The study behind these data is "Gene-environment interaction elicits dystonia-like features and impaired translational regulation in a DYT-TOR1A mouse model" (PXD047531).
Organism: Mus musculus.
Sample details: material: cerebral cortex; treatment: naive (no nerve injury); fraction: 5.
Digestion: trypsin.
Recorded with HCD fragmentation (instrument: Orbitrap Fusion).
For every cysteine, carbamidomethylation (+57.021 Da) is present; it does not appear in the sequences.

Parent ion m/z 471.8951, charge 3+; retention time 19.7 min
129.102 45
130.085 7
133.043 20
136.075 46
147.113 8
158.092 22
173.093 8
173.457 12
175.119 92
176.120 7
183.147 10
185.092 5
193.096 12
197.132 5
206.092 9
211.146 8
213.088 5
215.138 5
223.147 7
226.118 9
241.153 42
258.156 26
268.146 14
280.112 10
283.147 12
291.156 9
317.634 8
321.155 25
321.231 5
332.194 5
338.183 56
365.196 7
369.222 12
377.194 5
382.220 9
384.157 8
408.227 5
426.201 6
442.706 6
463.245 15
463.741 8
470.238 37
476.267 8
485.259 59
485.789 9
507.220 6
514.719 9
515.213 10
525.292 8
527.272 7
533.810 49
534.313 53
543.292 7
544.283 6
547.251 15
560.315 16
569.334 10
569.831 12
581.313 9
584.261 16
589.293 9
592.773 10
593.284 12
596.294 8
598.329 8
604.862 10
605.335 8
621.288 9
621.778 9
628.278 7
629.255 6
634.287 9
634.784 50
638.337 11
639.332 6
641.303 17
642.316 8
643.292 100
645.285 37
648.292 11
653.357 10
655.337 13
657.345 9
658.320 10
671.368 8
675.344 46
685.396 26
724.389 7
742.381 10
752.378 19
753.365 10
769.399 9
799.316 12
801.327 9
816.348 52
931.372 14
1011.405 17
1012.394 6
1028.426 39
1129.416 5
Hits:
1. KTRPDGNCFYR (prob. 99%)
Molecular formula: C60H92N20O18S; Calculated monoisotopic mass: 1412.6619 Da; Explained intensity: 50%; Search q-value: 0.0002; Protein match: Ubiquitin thioesterase OTUB1 (Otub1, Q7TQI3); Protein positions: 84-94; Neutral mass: 1412.663 Da
Marked peaks:
y10++: 643.29
y1: 175.12
y3: 485.26
y2: 338.18
y6: 816.35
y10-NH3++: 634.78
imm(Y): 136.08
y8: 1028.43
int(TRPD): 470.24
y4: 645.29
int(TR): 258.16
y2-NH3: 321.16
y1-NH3: 158.09
imm(C(cam)): 133.04
b7-NH3: 752.38
y8-NH3: 1011.41
y9-NH3++: 584.26
y7: 931.37
b3-NH3: 369.22
y6-NH3: 799.32
b6-NH3: 638.34
y9++: 592.77
b5-NH3++: 291.16
y8++: 514.72
y10-H2O++: 634.29
b5-NH3: 581.31
b7: 769.40
b5: 598.33
int(PD-CO): 185.09
int(PD): 213.09